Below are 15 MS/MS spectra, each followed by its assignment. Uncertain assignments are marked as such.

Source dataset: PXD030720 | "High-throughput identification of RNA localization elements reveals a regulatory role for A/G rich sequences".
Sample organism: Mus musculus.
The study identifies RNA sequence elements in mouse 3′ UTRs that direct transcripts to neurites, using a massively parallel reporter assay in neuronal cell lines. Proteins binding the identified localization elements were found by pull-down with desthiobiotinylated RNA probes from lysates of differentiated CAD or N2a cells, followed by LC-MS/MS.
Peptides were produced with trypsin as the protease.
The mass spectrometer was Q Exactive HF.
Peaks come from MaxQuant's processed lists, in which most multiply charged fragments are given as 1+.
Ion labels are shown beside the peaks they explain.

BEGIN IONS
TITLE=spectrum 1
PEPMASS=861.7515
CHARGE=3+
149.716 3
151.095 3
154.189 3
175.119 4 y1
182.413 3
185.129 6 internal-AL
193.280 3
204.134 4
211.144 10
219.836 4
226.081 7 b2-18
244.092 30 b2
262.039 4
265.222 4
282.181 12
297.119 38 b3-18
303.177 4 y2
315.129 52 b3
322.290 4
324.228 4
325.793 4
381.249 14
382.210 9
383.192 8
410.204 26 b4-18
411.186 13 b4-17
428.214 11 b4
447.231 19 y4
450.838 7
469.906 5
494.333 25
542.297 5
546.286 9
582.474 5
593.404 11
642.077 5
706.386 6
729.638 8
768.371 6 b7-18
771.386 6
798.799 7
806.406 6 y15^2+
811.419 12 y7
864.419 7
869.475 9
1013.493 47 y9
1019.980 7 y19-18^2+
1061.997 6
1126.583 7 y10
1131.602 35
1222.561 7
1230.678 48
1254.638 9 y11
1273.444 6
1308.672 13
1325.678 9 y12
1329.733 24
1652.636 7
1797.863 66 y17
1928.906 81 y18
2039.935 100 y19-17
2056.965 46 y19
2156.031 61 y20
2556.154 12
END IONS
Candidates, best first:
- ENALVQMADASQAQLAMNHLSGQR 99%
Backbone bonds with an ion: 15 of 23

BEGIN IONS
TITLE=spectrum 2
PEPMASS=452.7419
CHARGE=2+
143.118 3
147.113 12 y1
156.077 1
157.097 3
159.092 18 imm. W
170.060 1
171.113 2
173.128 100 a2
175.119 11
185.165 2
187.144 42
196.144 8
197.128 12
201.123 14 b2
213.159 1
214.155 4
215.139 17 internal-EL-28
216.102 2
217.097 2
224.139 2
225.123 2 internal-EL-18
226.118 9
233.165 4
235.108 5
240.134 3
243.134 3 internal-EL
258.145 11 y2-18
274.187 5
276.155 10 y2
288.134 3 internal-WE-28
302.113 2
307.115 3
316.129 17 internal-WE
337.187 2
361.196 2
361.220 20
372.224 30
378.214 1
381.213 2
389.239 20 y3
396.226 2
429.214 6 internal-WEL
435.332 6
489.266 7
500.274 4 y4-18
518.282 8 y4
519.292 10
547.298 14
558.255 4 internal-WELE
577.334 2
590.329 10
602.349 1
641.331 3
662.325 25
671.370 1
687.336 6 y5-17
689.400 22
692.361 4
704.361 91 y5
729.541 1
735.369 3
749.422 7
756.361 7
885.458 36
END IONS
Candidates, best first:
- TVWELEK 95%
Backbone bonds with an ion: 5 of 6

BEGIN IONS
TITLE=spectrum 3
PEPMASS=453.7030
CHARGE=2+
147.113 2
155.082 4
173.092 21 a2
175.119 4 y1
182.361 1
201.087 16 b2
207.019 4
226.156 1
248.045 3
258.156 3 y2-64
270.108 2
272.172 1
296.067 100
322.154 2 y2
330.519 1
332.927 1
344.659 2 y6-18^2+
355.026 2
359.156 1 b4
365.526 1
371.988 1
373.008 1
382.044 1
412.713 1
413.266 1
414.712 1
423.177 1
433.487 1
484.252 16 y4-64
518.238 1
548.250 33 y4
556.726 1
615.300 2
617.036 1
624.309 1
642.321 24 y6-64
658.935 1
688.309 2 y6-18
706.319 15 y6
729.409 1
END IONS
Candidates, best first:
- AEGTPEM[Oxidation]R 98%
Backbone bonds with an ion: 4 of 7

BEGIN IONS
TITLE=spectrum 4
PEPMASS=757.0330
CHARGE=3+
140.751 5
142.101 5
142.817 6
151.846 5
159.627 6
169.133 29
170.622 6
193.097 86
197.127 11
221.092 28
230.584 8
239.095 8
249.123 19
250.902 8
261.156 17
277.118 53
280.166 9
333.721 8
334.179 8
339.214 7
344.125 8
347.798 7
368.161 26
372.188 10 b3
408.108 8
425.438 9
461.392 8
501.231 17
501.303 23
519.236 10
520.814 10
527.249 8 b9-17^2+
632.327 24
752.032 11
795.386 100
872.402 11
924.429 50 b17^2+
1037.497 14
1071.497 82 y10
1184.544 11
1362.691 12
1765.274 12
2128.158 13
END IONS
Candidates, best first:
- ENKPLEMDIQSGDVSGM[Oxidation]KFK 55%
- anything else 45%

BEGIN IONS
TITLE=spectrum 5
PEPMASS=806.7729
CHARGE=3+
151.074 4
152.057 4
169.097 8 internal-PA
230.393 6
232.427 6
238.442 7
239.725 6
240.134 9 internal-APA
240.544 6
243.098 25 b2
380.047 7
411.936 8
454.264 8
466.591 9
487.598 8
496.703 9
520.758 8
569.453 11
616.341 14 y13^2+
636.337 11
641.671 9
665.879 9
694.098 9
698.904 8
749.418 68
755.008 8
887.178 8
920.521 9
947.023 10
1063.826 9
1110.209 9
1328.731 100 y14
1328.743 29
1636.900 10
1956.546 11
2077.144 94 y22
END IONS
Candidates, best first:
- [Acetyl]-AEVPPGPSSLLPPPAPAAPAAAELR 60%
- anything else 40%

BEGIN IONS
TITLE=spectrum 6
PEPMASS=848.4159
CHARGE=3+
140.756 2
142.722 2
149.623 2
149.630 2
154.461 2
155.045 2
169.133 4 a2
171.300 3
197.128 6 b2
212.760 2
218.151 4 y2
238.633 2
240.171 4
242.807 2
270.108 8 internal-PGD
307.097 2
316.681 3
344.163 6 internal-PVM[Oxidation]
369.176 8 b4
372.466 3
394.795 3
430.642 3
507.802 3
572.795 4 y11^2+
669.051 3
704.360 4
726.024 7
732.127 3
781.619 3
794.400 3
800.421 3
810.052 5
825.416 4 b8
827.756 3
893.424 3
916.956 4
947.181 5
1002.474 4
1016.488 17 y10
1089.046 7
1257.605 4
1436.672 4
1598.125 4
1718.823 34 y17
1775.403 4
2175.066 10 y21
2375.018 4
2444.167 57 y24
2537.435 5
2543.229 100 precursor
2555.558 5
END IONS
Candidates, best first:
- VPGDPVM[Oxidation]IPFGEGSKPSEPSATEAK 90%
Backbone bonds with an ion: 7 of 24

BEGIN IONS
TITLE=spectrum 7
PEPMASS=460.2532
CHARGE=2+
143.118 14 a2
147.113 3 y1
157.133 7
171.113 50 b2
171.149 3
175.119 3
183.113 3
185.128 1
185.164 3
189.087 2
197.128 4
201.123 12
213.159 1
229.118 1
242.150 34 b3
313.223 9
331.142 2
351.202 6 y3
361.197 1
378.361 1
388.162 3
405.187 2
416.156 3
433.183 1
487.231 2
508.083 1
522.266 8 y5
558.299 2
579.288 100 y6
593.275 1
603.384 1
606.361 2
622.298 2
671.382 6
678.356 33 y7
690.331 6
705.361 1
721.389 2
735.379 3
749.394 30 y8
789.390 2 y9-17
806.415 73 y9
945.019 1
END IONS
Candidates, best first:
- LGAVGGNGFK 99%
Backbone bonds with an ion: 7 of 9

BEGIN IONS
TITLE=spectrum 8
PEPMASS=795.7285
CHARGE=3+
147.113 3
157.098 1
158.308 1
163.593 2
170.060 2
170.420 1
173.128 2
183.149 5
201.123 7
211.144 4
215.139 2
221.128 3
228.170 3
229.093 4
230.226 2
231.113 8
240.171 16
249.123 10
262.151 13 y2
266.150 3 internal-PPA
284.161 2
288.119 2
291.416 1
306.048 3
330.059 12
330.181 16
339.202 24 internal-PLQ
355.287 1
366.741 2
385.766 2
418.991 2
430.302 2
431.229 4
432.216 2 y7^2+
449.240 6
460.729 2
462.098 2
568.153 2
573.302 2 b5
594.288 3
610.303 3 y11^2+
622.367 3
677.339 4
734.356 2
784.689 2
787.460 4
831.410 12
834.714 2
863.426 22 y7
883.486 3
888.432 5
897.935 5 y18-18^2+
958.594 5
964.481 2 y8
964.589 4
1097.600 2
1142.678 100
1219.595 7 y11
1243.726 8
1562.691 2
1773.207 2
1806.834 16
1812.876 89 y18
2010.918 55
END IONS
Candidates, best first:
- FSPLQPPAPSGSPSATPLEFDSR 60%
- anything else 40%

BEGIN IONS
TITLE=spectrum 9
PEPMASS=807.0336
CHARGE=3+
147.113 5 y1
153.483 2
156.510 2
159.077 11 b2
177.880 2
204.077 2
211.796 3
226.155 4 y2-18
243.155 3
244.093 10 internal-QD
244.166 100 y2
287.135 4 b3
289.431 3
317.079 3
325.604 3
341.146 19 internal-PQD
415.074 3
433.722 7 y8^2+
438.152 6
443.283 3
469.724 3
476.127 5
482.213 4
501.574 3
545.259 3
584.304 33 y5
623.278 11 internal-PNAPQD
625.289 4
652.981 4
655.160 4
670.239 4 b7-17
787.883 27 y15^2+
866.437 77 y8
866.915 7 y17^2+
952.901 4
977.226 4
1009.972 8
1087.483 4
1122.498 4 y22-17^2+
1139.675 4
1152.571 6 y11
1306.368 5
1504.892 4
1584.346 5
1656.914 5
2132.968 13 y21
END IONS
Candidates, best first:
- SAQDGNNASPSHTASQPNAPQDPK 90%
Backbone bonds with an ion: 9 of 23

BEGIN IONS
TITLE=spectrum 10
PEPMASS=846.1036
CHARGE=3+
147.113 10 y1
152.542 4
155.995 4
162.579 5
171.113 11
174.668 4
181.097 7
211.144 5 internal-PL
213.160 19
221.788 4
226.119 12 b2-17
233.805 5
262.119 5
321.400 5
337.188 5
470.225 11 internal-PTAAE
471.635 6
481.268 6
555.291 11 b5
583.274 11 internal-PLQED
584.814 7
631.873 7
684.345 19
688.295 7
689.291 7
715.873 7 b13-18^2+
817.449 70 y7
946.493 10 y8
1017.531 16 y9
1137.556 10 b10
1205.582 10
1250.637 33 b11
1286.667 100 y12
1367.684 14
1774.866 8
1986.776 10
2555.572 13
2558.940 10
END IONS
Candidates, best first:
- NKPSQPLQEDLPTAAEPLMEVTK 90%
Backbone bonds with an ion: 7 of 22

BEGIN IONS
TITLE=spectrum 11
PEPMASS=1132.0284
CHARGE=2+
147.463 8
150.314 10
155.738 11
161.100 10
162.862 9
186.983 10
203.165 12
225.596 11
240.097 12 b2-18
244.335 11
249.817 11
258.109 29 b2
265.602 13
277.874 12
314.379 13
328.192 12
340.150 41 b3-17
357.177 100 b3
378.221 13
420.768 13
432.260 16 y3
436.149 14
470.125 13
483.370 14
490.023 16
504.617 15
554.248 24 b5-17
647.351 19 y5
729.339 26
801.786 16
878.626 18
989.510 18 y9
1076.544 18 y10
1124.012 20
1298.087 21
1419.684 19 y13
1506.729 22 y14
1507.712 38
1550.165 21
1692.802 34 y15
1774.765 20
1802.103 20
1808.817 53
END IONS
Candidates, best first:
- QEVVDWSDLDSGVADSQWVK 90%
Backbone bonds with an ion: 9 of 19

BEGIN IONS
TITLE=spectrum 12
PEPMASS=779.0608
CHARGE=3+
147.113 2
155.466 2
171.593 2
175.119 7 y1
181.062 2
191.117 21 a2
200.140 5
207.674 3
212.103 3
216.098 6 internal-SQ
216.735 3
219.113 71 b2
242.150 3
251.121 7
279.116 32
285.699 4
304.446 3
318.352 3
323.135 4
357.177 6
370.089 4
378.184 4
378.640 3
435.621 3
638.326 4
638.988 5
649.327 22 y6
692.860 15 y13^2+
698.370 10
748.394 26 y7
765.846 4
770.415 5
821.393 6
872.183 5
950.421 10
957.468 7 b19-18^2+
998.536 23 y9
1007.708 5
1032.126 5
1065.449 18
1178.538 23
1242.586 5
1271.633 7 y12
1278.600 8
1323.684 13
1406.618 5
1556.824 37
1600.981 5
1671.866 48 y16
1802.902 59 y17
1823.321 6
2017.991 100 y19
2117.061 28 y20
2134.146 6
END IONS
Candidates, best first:
- FAVSQMSSLLDSAHLVASSTQR 90%
Backbone bonds with an ion: 10 of 21

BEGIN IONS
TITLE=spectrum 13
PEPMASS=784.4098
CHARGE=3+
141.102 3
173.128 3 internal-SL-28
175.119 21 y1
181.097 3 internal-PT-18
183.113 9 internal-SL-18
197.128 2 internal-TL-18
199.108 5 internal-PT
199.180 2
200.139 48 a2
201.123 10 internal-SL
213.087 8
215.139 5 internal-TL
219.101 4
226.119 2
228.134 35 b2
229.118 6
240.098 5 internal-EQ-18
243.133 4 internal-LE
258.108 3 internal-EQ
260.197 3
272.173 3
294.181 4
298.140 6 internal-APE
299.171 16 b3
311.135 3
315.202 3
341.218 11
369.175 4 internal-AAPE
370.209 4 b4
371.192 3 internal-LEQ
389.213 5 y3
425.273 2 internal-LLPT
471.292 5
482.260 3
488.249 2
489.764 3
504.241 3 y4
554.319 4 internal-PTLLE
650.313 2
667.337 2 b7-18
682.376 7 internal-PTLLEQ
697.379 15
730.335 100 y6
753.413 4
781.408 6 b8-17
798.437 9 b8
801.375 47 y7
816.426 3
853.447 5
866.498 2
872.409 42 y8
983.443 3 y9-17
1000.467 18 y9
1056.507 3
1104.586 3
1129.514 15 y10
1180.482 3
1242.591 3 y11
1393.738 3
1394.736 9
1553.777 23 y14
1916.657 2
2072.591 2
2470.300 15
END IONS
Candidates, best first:
- NLAADSLLPTLLEQAAPEDVDR 99%
Backbone bonds with an ion: 13 of 21

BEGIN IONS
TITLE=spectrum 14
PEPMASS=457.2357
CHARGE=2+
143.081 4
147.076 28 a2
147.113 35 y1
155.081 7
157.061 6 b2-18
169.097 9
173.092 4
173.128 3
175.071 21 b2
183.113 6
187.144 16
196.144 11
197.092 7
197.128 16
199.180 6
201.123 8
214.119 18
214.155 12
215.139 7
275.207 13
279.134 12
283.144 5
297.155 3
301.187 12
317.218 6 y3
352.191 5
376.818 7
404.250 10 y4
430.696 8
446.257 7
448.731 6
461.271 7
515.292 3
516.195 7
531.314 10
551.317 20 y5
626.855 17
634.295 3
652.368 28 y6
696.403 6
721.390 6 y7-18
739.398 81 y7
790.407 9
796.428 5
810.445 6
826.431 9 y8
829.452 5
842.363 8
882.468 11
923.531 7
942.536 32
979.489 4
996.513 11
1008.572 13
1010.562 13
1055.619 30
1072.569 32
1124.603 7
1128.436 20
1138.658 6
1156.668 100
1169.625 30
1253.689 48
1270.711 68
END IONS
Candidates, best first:
- SSSTFSGIK 99%
Backbone bonds with an ion: 7 of 8

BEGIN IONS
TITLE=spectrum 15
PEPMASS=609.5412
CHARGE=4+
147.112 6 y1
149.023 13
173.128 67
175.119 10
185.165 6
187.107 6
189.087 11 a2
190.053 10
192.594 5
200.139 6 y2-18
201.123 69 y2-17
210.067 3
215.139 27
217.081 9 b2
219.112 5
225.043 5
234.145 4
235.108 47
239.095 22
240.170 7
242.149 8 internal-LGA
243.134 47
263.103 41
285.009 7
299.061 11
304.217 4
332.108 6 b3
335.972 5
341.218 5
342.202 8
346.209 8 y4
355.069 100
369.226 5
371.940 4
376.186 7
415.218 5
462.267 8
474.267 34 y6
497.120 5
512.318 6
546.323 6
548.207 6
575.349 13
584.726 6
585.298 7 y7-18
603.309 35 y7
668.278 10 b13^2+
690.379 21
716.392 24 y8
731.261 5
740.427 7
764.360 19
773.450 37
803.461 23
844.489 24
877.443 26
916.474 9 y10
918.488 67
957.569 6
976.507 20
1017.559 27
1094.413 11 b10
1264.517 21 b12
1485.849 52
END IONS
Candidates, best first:
- SEDSTKDDTDLGALAAEIEGAGAAK 90%
Backbone bonds with an ion: 11 of 24